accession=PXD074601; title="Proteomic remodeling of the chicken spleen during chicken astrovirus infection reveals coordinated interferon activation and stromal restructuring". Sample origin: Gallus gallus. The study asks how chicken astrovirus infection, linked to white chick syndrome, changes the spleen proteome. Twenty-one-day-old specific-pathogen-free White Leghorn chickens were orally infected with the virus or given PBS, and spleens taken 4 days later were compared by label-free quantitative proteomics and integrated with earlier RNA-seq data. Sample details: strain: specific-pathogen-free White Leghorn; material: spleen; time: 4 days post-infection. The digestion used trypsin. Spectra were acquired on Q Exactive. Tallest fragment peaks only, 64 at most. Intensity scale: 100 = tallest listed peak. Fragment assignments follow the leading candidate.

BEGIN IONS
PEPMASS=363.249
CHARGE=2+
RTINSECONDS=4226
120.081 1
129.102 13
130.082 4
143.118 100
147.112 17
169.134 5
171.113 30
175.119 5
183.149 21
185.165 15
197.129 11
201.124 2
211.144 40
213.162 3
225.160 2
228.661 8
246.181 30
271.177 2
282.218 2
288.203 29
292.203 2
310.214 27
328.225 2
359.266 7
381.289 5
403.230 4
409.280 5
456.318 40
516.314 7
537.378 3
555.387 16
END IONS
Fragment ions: 143.12 (a2), 456.32 (y4), 211.14 (internal-PL), 171.11 (b2), 246.18 (y2), 310.21 (internal-IVP), 183.15 (internal-PL-CO), 147.11 (y1), 555.39 (y5), 185.17 (internal-IV-CO), 129.10 (y1-H2O), 197.13 (internal-VP), 228.66 (y4 2+), 359.27 (y3), 169.13 (internal-VP-CO), 409.28 (internal-VPLV), 213.16 (internal-IV)
Top hit: GIVPLVK - near certain
Mods: none
Calculated mass: 724.4847 Da
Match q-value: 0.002
Neutral mass: 724.483 Da